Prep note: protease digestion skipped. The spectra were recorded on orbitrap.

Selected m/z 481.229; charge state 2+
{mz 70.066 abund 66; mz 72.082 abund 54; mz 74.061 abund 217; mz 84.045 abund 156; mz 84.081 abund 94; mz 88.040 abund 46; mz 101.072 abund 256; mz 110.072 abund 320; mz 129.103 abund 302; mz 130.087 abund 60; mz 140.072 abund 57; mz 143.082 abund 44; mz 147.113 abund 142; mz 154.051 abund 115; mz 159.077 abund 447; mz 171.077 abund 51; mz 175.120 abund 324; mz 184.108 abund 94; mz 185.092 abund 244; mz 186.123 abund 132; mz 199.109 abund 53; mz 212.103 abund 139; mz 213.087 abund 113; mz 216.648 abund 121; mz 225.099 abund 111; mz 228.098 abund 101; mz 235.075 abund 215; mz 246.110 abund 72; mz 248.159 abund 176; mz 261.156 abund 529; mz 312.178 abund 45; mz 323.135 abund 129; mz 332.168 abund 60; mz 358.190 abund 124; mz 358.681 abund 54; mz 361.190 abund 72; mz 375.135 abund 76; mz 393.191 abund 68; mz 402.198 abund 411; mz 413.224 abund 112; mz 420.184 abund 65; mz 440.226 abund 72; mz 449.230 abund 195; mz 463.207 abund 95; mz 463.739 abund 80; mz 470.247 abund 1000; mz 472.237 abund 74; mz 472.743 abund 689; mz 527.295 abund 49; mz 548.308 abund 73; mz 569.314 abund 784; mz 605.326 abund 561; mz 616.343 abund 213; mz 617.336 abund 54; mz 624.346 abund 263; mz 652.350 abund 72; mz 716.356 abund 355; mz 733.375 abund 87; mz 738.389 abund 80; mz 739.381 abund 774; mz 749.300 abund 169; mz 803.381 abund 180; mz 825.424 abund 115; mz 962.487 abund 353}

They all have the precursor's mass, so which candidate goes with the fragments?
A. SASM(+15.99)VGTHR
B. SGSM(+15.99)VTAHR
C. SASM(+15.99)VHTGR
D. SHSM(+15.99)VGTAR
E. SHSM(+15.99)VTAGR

It's A: SASM(+15.99)VGTHR. Count the b and y ions that match: 11 for A, 2 for B, 9 for C, 2 for D and 2 for E.

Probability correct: 0.99
Peak labels:
  72.082 immonium V
  74.061 immonium T
  110.072 immonium H
  159.077 b2
  175.120 y1
  228.098 b3-18
  246.110 b3
  312.178 y2
  358.681 y6^2
  375.135 b4-18
  393.191 y7-18^2
  402.198 y7^2
  413.224 y3
  449.230 parent-64^2
  470.247 y4
  569.314 y5
  652.350 y6-64
  716.356 y6
  739.381 y7-64
  803.381 y7